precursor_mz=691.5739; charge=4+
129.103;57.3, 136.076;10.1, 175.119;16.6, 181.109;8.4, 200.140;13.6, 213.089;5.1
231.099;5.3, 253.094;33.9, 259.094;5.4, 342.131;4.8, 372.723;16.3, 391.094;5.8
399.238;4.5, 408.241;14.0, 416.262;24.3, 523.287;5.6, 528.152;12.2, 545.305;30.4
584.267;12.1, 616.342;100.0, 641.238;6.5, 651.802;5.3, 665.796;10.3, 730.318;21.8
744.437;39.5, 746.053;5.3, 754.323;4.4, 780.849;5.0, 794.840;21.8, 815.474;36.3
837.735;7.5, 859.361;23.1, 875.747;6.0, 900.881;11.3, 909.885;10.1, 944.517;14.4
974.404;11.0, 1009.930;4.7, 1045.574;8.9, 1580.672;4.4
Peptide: HDC(cam)DLLREQYEEETEAKAELQR isolated at M+1
How sure: fairly high, 90%
Molecular formula: C114H180N34O44S; Explained intensity: 85%; Backbone bonds with an ion: 17 of 21; Residues the ladder does not order: C3-D4, R7-Q9, L20-Q21
Peak identities: 175.119 (y1), 416.262 (y3), 545.305 (y4), 616.342 (y5), 744.437 (y6), 372.723 (y6^2), 815.474 (y7), 408.241 (y7^2), 944.517 (y8), 1045.574 (y9), 523.287 (y9^2), 875.747 (y21^3), 253.094 (b2), 528.152 (b4), 641.238 (b5), 754.323 (b6), 584.267 (b9^2), 665.796 (b10^2), 730.318 (b11^2), 794.840 (b12^2), 859.361 (b13^2), 909.885 (b14^2), 974.404 (b15^2), 1009.930 (b16^2), 399.238 (y3-NH3), 900.881 (b14-H2O^2), 200.140 (internal AK), 213.089 (internal ET-H2O), 231.099 (internal ET), 259.094 (internal EE), 391.094 (internal DC(cam)D), 136.076 (Y immonium)

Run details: Taxonomy: Homo sapiens. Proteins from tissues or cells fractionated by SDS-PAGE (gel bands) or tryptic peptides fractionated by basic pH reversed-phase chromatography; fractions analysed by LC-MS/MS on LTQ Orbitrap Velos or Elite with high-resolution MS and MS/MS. Experimental condition: clinical group: histologically normal; time: fetal; material: heart; extract: basic reversed-phase peptide fractionation; method: basic reversed-phase fractionation, LTQ Orbitrap Elite; fraction: 01. For digestion, trypsin was used. The data were collected using HCD fragmentation.